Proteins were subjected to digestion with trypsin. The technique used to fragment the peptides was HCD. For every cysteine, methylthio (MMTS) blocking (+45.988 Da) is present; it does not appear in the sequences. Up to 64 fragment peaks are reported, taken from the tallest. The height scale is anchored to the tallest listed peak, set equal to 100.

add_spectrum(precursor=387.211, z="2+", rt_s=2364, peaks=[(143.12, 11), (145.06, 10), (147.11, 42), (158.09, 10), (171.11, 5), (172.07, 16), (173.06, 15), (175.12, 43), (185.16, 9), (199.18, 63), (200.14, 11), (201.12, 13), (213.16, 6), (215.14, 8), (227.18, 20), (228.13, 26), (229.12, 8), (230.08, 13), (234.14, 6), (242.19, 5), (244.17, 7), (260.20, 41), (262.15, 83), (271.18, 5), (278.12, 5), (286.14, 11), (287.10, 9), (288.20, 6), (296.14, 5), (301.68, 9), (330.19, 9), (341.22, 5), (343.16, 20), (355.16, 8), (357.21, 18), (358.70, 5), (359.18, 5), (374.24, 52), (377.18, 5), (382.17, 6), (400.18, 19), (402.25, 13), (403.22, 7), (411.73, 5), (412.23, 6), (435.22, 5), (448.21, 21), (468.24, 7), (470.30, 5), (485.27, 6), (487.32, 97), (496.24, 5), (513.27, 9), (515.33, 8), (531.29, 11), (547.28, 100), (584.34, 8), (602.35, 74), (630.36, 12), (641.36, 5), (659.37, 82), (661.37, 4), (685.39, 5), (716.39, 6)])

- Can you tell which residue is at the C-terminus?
  Residue: lysine (K).

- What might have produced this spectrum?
  GGGDLNLK
Chance of being right: 99%

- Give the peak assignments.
    145.06 internal GD-CO
  147.11 y1
  172.07 b3
  173.06 internal GD
  200.14 internal LN-CO
  201.12 internal DL-CO
  228.13 internal LN
  229.12 internal DL
  230.08 internal GGD
  242.19 y2-H2O
  244.17 y4 2+
  260.20 y2
  286.14 internal GDL
  287.10 b4
  301.68 y5 2+
  330.19 y6 2+
  341.22 internal LNL
  343.16 internal DLN
  357.21 y3-NH3
  358.70 y7 2+
  374.24 y3
  382.17 b5-H2O
  400.18 b5
  470.30 y4-NH3
  487.32 y4
  584.34 y5-H2O
  602.35 y5
  641.36 y6-H2O
  659.37 y6
  716.39 y7

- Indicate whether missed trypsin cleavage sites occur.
  It has none.